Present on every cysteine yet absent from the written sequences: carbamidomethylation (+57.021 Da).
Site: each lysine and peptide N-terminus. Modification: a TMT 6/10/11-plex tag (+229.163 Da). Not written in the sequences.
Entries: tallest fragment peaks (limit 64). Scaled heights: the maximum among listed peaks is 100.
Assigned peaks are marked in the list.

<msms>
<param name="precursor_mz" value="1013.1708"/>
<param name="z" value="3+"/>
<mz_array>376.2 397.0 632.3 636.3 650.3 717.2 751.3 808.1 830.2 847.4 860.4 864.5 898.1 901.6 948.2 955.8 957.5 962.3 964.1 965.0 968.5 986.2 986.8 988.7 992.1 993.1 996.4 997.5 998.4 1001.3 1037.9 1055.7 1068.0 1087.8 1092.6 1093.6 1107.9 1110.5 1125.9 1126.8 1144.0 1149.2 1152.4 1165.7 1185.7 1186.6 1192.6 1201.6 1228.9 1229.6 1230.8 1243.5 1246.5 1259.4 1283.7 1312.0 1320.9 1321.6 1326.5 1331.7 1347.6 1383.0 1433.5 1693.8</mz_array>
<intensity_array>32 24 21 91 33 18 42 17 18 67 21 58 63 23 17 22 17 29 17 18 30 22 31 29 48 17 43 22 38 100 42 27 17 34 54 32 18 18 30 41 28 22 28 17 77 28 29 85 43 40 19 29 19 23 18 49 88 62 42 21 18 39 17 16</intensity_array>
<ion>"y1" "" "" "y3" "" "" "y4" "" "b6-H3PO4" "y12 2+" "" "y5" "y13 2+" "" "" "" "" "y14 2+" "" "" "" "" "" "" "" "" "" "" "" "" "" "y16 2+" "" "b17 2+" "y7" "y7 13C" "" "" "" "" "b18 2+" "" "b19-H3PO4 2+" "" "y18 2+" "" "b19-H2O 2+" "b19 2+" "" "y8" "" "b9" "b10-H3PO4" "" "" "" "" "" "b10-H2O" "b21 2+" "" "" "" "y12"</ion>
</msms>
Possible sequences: {"SPSS(+79.97)PYSVETPYGFHLDLDFLK": "55%", "S(+79.97)PSSPYSVETPYGFHLDLDFLK": "30%", "SPS(+79.97)SPYSVETPYGFHLDLDFLK": "10%"}
The doubt is over which residue is modified.
Protein: KN motif and ankyrin repeat domain-containing protein 3 (KANK3, Q6NY19) | Residues: 29-50 | Species: Homo sapiens | Observed mass: 3036.491 Da

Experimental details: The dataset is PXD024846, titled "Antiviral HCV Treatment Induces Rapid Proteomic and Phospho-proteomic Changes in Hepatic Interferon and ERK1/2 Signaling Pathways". Source species: Homo sapiens. Sample conditions: material: liver biopsy; clinical group: chronic hepatitis C virus infection; treatment: before and after direct-acting antiviral therapy mixed in TMT plex. Instrument: Orbitrap Fusion. Fragment tolerance: 0.5 m/z.